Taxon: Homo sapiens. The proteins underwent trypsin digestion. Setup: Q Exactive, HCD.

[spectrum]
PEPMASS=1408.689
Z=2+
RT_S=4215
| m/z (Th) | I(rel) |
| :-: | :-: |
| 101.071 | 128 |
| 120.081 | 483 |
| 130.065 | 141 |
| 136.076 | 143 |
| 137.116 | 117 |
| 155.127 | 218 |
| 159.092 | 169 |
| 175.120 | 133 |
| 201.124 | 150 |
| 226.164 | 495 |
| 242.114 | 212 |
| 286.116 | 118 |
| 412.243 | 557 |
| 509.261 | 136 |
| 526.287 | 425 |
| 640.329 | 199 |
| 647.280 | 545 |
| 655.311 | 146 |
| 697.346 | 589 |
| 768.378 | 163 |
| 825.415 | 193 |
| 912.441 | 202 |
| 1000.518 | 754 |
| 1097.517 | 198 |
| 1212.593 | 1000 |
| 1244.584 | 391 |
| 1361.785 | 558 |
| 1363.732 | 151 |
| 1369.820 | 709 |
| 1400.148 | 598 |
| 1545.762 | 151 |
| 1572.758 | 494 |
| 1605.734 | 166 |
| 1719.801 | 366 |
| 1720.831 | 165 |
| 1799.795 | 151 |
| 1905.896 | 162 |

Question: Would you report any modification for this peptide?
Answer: Yes. Modification list: a heavy SILAC label on R9 and a heavy SILAC label on K26.

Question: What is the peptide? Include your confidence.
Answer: SGPFGQIFR[+10.0083]PDNFVFGQSGAGNNWAK[+8.0142]
Certainty: near certain

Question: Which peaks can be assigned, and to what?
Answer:
y1: 155.127
y2: 226.164
y3: 412.243
y4: 526.287
y5: 640.329
y6: 697.346
y7: 768.378
y8: 825.415
y9: 912.441
y11: 1097.517
y12: 1244.584
y16: 1719.801
b3: 242.114
b9: 1000.518
b11: 1212.593
b14: 1572.758
y1-H2O: 137.116
y4-NH3: 509.261
y17-NH3: 1799.795
precursor-NH3++: 1400.148
internal GNN: 286.116
Q immonium: 101.071
F immonium: 120.081
W immonium: 159.092

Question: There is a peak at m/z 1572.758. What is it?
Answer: The peak at m/z 1572.758 is the ion b14, which here means the first 14 residues (SGPFGQIFRPDNFV), charge 1+.

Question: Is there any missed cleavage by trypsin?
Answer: Count: 0.